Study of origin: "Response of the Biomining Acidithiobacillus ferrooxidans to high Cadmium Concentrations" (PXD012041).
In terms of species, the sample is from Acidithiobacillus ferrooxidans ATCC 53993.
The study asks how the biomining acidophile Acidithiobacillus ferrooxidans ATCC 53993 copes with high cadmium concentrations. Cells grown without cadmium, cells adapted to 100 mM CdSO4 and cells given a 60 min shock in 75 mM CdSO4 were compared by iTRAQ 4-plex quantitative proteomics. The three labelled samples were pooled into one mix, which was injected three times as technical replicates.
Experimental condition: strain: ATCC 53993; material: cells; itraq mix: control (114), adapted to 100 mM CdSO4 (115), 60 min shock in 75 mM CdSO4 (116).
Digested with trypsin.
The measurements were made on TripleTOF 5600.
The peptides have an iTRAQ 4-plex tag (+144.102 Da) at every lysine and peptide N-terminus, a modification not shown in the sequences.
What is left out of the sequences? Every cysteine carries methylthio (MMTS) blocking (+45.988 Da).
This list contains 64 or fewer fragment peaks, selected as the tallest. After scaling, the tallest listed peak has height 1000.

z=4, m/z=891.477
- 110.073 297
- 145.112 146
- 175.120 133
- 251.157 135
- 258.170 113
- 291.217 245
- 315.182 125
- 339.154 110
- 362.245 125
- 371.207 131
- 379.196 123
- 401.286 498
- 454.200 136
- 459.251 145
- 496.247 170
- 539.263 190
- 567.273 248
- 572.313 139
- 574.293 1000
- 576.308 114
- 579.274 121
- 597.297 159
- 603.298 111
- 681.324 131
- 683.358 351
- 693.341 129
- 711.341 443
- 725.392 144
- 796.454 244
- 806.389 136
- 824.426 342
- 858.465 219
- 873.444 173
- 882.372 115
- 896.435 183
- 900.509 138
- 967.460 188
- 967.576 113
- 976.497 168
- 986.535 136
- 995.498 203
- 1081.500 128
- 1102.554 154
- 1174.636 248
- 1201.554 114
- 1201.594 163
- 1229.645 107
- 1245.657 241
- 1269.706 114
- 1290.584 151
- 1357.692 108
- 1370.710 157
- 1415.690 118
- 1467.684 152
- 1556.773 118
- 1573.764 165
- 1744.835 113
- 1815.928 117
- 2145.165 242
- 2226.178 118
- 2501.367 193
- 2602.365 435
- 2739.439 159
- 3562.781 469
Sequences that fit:
  LSGGDHLHTGTVVGKLEGDRASTQGWVDLLR	very likely
Modified residues: only the fixed ones
Elemental formula: C149[13C]6H252N46[15N]2O48
Monoisotopic mass: 3561.8896 Da
Intensity explained: 44%
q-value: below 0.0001
Protein's organism: Acidithiobacillus ferrooxidans
Observed mass: 3561.879 Da
Labelled peaks:
110.073	imm. H
175.120	y(1)
401.286	y(3)
574.293	b(5)
683.358	a(6)
693.341	b(6)-H2O
711.341	b(6)
824.426	b(7)
986.535	y(8)
1102.554	y(30)³⁺
1174.636	y(10)
1229.645	b(22)-H2O²⁺
1245.657	y(11)
1556.773	y(14)-NH3
1815.928	y(16)
2145.165	y(18)
2226.178	y(19)-H2O
2501.367	y(22)
2602.365	y(23)
2739.439	y(24)